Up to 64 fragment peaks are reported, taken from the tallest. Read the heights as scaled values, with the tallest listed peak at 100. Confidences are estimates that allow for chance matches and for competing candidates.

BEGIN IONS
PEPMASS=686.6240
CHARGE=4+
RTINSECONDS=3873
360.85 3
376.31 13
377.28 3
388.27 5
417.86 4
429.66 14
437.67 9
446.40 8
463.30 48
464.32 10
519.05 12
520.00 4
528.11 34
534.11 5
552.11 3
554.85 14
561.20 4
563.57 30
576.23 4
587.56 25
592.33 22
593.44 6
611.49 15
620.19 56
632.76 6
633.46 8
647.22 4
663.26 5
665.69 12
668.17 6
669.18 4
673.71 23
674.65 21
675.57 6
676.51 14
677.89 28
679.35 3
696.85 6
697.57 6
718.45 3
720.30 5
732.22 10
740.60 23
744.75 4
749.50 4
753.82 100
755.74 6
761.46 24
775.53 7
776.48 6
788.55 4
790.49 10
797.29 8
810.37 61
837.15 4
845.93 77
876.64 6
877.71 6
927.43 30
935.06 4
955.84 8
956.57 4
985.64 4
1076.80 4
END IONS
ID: [TMT6plex]-FLAITTDC[Carbamidomethyl]LQLLAYGNQESK[TMT6plex], 0.50; or [TMT6plex]-FLAITTDC[Carbamidomethyl]LQILAYGNQESK[TMT6plex], 0.50
Labelled peaks for the leading candidate: 376.31 (y1), 446.40 (y6^2 or y2-17), 463.30 (y2), 464.32 (y2 iso1), 528.11 (y7^2), 563.57 (y8^2), 592.33 (y3), 593.44 (y3 iso1), 620.19 (y9^2), 676.51 (y10^2), 696.85 (b10^2), 720.30 (y4), 740.60 (y11^2), 753.82 (b11^2), 775.53 (b5), 797.29 (y12^2), 810.37 (b12^2), 845.93 (b13^2), 876.64 (b6), 927.43 (b14^2)

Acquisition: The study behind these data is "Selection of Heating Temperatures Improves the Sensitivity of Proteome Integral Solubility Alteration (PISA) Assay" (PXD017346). Sampled organism(s): Homo sapiens. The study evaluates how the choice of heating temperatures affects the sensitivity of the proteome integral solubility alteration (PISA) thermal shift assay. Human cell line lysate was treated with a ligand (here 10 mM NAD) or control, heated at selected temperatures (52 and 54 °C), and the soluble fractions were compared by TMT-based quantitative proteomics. Sample details: material: cell line lysate. The proteins had been digested by trypsin. Mass spectrometer Orbitrap Fusion, fragmentation CID. The fragment scans are low resolution (about ±0.5 m/z).